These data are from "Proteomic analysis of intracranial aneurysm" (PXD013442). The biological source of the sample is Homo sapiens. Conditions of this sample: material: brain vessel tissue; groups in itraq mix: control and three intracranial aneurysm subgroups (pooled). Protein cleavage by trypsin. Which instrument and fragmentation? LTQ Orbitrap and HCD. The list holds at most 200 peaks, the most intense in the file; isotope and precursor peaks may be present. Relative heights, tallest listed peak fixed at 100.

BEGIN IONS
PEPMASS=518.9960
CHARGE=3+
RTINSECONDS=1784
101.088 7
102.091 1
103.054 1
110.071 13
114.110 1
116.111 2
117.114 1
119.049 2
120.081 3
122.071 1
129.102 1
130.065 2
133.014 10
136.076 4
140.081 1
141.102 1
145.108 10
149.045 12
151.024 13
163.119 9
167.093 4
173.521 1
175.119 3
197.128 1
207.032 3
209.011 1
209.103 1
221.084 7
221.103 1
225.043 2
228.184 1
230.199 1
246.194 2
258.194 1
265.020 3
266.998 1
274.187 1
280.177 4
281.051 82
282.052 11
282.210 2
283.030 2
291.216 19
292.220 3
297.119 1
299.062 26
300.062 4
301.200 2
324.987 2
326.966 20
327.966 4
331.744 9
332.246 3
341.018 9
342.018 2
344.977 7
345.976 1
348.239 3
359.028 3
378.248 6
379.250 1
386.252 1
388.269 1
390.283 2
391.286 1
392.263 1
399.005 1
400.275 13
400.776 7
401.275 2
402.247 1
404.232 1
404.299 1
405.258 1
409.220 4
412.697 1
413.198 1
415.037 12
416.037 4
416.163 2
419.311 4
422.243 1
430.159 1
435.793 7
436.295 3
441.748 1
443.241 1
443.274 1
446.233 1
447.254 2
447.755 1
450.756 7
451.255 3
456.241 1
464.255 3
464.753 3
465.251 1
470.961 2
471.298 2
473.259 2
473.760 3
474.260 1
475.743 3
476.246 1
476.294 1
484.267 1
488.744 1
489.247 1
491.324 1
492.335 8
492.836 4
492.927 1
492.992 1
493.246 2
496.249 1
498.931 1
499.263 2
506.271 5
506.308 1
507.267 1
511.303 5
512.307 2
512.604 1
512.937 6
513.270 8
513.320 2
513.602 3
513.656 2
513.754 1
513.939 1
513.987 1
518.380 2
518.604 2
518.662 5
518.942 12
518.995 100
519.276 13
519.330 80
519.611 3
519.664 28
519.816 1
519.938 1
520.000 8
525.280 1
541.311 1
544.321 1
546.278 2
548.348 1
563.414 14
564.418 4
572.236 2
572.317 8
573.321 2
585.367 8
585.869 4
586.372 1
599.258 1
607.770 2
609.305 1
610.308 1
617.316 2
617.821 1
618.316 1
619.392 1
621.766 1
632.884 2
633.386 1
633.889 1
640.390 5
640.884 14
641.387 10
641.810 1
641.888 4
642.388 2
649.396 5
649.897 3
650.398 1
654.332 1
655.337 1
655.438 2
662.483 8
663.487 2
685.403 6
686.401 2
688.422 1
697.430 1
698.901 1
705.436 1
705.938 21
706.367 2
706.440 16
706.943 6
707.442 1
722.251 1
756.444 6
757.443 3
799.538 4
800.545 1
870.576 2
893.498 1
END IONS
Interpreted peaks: 291.216 y1 +K[+144.1021], 563.414 y2 +K[+144.1021], 282.210 y2^2, 662.483 y3 +V, 331.744 y3^2, 799.538 y4 +H, 400.275 y4^2, 870.576 y5 +A, 435.793 y5^2, 492.335 y6^2 +I, 585.367 y8^2 +GE, 649.396 y9^2 +Q, 258.194 b1 +[+144.1021]-L, 386.252 b2 +Q, 443.274 b3 +G, 572.317 b4 +E, 685.403 b5 +I, 756.444 b6 +A, 893.498 b7 +H, 447.254 b7^2, 632.884 b9^2 +VK[+144.1021], 274.187 y1-17, 548.348 y7-17^2, 640.390 y9-18^2, 640.884 y9-17^2, 230.199 a1, 544.321 a4, 513.320 p-17^3, 518.995 p^3, 110.071 immonium H, 145.108 whole tag, 114.110 tag reporter, 116.111 tag reporter, 117.114 tag reporter, 292.220 y1 M+1, 332.246 y3^2 M+1, 400.776 y4^2 M+1, 401.275 y4^2 M+2, 436.295 y5^2 M+1, 447.755 b7^2 M+1, 492.836 y6^2 M+1, 513.656 p-17^3 M+1, 513.987 p-17^3 M+2, 519.330 p^3 M+1, 519.664 p^3 M+2, 520.000 p^3 M+3, 564.418 y2 M+1, 573.321 b4 M+1, 585.869 y8^2 M+1, 586.372 y8^2 M+2, 633.386 b9^2 M+1, 633.889 b9^2 M+2, 641.387 y9-17^2 M+1, 641.888 y9-17^2 M+2, 642.388 y9-17^2 M+3, 649.897 y9^2 M+1, 650.398 y9^2 M+2, 663.487 y3 M+1, 686.401 b5 M+1, 757.443 b6 M+1, 800.545 y4 M+1
Peptide call: [+144.1021]-LQGEIAHVK[+144.1021]K[+144.1021] [very strong]
Modified residues: an iTRAQ 4-plex tag on the N-terminus, an iTRAQ 4-plex tag on K9 and an iTRAQ 4-plex tag on K10
Formula: C62[13C]9H123N18[15N]3O17
Error: +2.8 ppm
Intensity explained: 47%
Backbone bonds with an ion: 9 of 9
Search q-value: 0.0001
Protein match: Keratin, type II cytoskeletal 2 epidermal (KRT2, P35908)
Residues: 406-415